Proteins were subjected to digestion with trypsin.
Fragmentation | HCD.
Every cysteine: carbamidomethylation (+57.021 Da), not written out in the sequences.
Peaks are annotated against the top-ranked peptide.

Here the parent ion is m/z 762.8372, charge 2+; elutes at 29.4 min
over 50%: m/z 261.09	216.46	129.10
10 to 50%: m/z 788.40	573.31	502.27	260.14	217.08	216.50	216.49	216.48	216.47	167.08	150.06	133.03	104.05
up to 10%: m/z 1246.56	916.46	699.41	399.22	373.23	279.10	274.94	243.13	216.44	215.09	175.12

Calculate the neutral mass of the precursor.
Subtract 1.00728 from the m/z and multiply the result by 2: 1523.660 Da.

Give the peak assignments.
y(1) (150.06) | y(2) (279.10) | b(2) (260.14) | b(3) (373.23) | b(4) (502.27) | b(5) (573.31) | b(7) (788.40) | b(8) (916.46) | b(11) (1246.56) | y(2)-H2O (261.09) | immonium M (104.05)

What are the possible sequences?
MKLEASQQNSEEM (0.99)